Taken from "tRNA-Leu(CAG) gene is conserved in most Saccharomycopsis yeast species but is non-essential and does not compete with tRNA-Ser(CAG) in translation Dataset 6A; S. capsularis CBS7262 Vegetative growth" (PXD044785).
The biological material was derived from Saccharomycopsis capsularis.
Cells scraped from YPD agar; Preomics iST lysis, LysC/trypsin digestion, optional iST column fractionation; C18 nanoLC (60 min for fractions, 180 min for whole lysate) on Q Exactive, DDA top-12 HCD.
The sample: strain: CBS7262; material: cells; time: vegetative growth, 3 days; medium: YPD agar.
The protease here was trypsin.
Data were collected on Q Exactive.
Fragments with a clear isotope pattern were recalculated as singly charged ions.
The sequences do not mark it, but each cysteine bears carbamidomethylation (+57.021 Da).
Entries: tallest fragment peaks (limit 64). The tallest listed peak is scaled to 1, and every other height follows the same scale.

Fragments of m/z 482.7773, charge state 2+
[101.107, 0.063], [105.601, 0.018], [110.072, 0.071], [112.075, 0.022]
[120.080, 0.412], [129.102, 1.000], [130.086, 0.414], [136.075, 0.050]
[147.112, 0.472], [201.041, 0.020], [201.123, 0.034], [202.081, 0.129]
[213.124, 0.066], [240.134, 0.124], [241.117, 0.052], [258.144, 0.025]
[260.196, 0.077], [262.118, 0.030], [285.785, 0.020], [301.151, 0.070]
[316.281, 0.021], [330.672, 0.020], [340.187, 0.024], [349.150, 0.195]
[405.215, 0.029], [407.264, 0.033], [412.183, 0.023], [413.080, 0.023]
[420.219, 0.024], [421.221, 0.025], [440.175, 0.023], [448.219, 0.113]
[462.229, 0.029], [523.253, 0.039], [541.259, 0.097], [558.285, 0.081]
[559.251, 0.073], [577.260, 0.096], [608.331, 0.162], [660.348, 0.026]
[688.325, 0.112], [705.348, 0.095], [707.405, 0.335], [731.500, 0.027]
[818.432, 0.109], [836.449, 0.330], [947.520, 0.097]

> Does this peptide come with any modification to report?
No, none to report.

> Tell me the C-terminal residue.
Lysine (K).

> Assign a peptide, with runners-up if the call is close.
KEVSNFIK (near certain)

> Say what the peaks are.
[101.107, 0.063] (a1), [105.601, 0.018] (none), [110.072, 0.071] (none), [112.075, 0.022] (none)
[120.080, 0.412] (Imm-F), [129.102, 1.000] (y1-H2O), [130.086, 0.414] (y1-NH3), [136.075, 0.050] (none)
[147.112, 0.472] (y1), [201.041, 0.020] (none), [201.123, 0.034] (none), [202.081, 0.129] (internal SN)
[213.124, 0.066] (none), [240.134, 0.124] (b2-H2O), [241.117, 0.052] (b2-NH3), [258.144, 0.025] (b2)
[260.196, 0.077] (y2), [262.118, 0.030] (internal NF), [285.785, 0.020] (none), [301.151, 0.070] (internal VSN)
[316.281, 0.021] (none), [330.672, 0.020] (none), [340.187, 0.024] (b3-NH3), [349.150, 0.195] (internal SNF)
[405.215, 0.029] (none), [407.264, 0.033] (y3), [412.183, 0.023] (none), [413.080, 0.023] (none)
[420.219, 0.024] (none), [421.221, 0.025] (none), [440.175, 0.023] (none), [448.219, 0.113] (internal VSNF)
[462.229, 0.029] (internal SNFI), [523.253, 0.039] (none), [541.259, 0.097] (b5-NH3), [558.285, 0.081] (b5)
[559.251, 0.073] (none), [577.260, 0.096] (none), [608.331, 0.162] (y5), [660.348, 0.026] (none)
[688.325, 0.112] (b6-NH3), [705.348, 0.095] (b6), [707.405, 0.335] (y6), [731.500, 0.027] (none)
[818.432, 0.109] (b7), [836.449, 0.330] (y7), [947.520, 0.097] (none)

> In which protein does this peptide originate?
Elongation factor 1-alpha (DASC09_009800, A0AAV5QFD5, Saccharomycopsis crataegensis), residues 170 to 177 (not unique: other genes encoding it, 1).

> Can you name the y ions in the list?
y1, y2, y3, y5, y6 and y7.